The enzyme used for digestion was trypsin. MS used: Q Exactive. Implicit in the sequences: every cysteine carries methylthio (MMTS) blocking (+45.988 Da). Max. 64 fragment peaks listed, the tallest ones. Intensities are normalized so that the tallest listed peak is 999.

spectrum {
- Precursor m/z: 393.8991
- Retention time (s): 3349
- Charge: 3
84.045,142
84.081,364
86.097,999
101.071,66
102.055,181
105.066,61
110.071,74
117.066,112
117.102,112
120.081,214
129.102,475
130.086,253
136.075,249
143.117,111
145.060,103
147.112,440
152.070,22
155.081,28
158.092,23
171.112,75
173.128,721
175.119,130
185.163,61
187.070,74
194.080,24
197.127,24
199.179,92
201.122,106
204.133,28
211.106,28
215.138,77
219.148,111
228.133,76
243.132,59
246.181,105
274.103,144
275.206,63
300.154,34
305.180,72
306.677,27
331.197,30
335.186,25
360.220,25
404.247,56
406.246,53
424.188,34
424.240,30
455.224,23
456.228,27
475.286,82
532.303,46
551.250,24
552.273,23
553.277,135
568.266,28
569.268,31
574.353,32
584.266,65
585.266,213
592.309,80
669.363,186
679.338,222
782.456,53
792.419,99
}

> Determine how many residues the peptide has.
A total of 12 residues.

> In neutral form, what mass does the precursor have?
1178.675 Da, which is the difference m/z − 1.00728 multiplied by 3.

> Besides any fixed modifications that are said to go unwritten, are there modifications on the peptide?
Negative.

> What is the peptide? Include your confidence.
1. VQGLIGHASAVK | 0.99

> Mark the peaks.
{"84.05": "imm. Q-NH3", "84.08": "imm. K-NH3", "86.10": "imm. L/I", "101.07": "imm. Q", "110.07": "imm. H", "129.10": "y1-H2O+", "130.09": "y1-NH3+", "147.11": "y1+", "211.11": "b2-NH3+", "228.13": "b2+", "246.18": "y2+", "306.68": "y6++", "335.19": "y7++", "404.25": "y4+", "475.29": "y5+", "532.30": "y11-NH3++", "669.36": "y7+", "782.46": "y8+"}
Likely co-fragmented peptide: SGELLSGEMKK (3+, m/z 393.54): b2+ 145.06, b3+ 274.10, y2+ 275.21, y3+ 406.25, y5+ 592.31, y6+ 679.34